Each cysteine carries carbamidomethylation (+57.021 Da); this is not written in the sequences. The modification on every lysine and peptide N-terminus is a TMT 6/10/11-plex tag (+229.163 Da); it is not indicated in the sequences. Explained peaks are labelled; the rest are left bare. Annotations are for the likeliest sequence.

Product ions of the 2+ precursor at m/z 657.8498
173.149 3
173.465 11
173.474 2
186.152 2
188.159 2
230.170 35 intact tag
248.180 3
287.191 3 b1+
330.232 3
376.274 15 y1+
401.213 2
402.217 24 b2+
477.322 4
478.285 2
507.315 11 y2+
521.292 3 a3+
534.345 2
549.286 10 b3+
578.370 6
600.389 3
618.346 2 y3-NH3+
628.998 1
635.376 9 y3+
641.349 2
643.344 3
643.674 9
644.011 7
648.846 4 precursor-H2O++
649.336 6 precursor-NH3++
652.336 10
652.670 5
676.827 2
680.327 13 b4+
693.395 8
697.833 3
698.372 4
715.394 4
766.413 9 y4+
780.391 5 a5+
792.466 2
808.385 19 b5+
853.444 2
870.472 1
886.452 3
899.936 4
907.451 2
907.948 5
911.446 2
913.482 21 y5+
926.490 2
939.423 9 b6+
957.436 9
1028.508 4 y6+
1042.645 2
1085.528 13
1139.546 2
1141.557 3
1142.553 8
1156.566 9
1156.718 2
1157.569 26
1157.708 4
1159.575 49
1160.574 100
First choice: GDFMQMK (99%)
PTMs: only the fixed ones | Theoretical neutral mass: 1313.6878 Da | Share of listed intensity explained: 37% | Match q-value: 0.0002 | Protein: Sterol 24-C-methyltransferase (CTHT_0006340, G0RYD9) | Taxon: Chaetomium thermophilum | Observed mass: 1313.685 Da | Residues the ladder does not order: none

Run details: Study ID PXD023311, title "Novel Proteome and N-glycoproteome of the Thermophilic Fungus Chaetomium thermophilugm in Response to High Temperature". Species: Thermochaetoides thermophila. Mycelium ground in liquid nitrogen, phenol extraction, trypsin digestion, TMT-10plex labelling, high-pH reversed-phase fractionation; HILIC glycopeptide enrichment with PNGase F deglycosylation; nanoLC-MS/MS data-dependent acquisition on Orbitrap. Enzyme: trypsin. The instrument in this experiment was Q Exactive Plus; ions were fragmented by HCD.